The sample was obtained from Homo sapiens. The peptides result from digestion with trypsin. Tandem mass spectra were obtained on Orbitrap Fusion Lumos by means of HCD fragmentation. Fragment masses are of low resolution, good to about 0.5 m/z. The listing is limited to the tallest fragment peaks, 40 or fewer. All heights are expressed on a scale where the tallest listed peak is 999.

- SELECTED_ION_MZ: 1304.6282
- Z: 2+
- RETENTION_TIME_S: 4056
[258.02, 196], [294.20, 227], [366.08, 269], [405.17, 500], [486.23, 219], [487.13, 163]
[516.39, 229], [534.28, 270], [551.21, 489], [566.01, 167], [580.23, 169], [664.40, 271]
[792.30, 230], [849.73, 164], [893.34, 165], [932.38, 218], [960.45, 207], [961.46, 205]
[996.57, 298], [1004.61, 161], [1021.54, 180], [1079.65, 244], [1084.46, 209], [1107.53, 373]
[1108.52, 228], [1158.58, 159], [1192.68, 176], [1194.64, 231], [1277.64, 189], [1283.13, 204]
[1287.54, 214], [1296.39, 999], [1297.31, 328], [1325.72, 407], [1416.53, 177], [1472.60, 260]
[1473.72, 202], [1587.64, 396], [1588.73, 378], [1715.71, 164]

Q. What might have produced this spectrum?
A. RTVEGGSSSVFSMFDQTQIQEFK
Probability correct: 99%
Other candidates: none

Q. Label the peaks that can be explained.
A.
  405.17 y3-H2O
  551.21 y4
  1325.72 b13
  1587.64 b15
  1588.73 b15 isotope
  1107.53 b11
  664.40 y5
  534.28 y4-NH3
  1472.60 b14
  1194.64 b12
  792.30 y6
  1108.52 b11 isotope
  294.20 y2
  486.23 b4
  932.38 a10
  960.45 b10
  1473.72 b14 isotope
  258.02 b2
  1021.54 y8
  893.34 y7
  1715.71 b16

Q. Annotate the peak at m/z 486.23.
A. That's b4 at m/z 486.23, in other words the first 4 residues (RTVE), charge 1+.

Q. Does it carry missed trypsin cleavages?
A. After R1; 1 in total.

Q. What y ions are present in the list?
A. y2, y4, y5, y6, y7 and y8.